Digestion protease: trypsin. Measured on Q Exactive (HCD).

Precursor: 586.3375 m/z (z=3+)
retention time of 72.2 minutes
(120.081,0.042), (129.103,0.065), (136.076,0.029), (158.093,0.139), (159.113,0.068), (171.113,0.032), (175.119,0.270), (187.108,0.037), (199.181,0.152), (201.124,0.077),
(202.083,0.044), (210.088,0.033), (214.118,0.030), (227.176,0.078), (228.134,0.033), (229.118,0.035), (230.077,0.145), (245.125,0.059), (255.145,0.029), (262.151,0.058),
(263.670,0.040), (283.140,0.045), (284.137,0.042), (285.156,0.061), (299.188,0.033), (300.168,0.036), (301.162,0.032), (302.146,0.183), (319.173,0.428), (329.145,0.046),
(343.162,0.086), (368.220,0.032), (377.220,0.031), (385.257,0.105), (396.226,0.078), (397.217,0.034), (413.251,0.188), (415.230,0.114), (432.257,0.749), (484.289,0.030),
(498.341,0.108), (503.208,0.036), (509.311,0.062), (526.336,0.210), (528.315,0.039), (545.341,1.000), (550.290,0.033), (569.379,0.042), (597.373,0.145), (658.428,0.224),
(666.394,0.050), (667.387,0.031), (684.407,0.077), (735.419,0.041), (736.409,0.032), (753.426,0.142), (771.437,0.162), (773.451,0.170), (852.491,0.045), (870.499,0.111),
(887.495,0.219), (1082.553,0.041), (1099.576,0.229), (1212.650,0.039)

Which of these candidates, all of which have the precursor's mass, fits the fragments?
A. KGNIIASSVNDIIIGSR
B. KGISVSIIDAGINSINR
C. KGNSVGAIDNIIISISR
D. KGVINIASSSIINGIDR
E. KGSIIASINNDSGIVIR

It is A, KGNIIASSVNDIIIGSR.

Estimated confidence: near certain, 99%
Annotation: 175.12 y1, 262.15 y2, 319.17 y3, 432.26 y4, 545.34 y5, 658.43 y6, 773.45 y7, 887.50 y8, 300.17 b3, 413.25 b4, 526.34 b5, 263.67 b5^2+, 597.37 b6, 299.19 b6^2+, 684.41 b7, 771.44 b8, 870.50 b9, 1099.58 b11, 550.29 b11^2+, 1212.65 b12, 158.09 y1-17, 245.13 y2-17, 301.16 y3-18, 302.15 y3-17, 415.23 y4-17, 528.32 y5-17, 283.14 b3-17, 396.23 b4-17, 509.31 b5-17, 666.39 b7-18, 753.43 b8-18, 377.22 b8-18^2+, 852.49 b9-18, 1082.55 b11-17, 385.26 a4, 498.34 a5, 569.38 a6, 159.11 SV-28 internal, 171.11 IG internal, 187.11 SV internal, 199.18 II-28 internal, 201.12 DI-28 internal, 202.08 ND-28 internal, 214.12 VN internal, 227.18 II internal, 228.13 NI internal, 229.12 DI internal, 230.08 ND internal, 285.16 GNI internal, 329.15 VND internal, 343.16 NDI internal